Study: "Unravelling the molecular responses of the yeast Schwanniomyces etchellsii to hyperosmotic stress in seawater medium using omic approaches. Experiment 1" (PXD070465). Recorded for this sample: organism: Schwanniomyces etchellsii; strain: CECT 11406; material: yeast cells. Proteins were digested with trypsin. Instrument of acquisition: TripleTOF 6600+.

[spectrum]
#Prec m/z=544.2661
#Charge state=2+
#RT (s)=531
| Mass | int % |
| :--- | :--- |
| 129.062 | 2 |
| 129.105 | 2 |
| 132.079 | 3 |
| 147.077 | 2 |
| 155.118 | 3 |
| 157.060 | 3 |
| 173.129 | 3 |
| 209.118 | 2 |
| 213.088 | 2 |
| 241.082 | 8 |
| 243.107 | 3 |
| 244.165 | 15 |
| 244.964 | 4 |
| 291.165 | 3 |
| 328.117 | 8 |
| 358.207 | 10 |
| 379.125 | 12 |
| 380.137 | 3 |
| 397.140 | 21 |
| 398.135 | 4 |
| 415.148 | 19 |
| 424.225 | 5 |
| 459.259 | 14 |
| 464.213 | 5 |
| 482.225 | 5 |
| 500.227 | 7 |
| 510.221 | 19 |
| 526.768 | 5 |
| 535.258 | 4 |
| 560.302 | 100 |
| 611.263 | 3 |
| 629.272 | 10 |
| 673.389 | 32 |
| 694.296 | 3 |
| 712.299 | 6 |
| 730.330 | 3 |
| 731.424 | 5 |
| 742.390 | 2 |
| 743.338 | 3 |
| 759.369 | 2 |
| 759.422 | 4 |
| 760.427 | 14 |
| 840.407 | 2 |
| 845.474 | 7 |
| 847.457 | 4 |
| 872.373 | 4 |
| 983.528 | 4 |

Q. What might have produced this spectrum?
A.
  [Gln->pyro-Glu]-QESSITTNPK (99%)

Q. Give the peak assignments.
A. 213.088 a2; 241.082 b2; 244.165 y2; 328.117 b3; 358.207 y3; 397.140 b4-18; 415.148 b4; 424.225 y8^2; 459.259 y4; 510.221 b5-18; 535.258 parent-18^2; 560.302 y5; 611.263 b6-18; 629.272 b6; 673.389 y6; 730.330 b7; 760.427 y7; 847.457 y8